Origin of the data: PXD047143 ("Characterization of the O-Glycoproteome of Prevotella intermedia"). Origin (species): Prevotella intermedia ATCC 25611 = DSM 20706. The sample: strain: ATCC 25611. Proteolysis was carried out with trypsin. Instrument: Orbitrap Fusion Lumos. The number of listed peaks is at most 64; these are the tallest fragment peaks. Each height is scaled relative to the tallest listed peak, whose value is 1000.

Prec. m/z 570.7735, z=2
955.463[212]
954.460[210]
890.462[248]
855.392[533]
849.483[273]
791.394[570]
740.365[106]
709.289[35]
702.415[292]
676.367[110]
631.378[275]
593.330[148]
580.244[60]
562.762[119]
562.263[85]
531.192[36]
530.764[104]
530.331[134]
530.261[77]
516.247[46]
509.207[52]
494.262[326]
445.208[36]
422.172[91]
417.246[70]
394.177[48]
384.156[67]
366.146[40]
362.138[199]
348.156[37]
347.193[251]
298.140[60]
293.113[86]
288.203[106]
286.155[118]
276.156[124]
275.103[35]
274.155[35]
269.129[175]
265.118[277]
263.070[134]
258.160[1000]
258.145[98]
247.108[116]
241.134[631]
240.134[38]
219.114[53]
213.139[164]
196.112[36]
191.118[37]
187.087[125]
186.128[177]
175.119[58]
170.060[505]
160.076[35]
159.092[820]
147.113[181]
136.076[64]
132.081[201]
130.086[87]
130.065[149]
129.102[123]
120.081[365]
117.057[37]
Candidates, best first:
1. WVDM(ox)VFAEK, 0.99
Elemental formula: C53H77N11O15S
Backbone bonds with an ion: 8 of 8
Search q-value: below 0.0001
Measured neutral mass: 1139.532 Da
Matched peaks: 120.081 = F immonium, 129.102 = y1-H2O, 130.086 = y1-NH3, 147.113 = y1, 159.092 = W immonium, 258.145 = y2-H2O, 258.160 = a2, 276.156 = y2, 286.155 = b2, 347.193 = y3, 348.156 = internal FAE, 362.138 = internal VDM(ox), 394.177 = internal M(ox)VF, 494.262 = y4, 509.207 = internal DM(ox)VF, 562.263 = parent-NH3^2+, 562.762 = parent-NH3^2+ iso1, 593.330 = y5, 676.367 = y6-CH4SO, 740.365 = y6, 791.394 = y7-CH4SO, 855.392 = y7, 890.462 = y8-CH4SO, 954.460 = y8, 955.463 = y8 iso1
Another precursor seems to contribute: EYFATLELR, charge 2, m/z 571.30; its peaks: 175.119 = y1, 288.203 = y2, 293.113 = b2, 417.246 = y3, 530.331 = y4, 631.378 = y5, 702.415 = y6, 849.483 = y7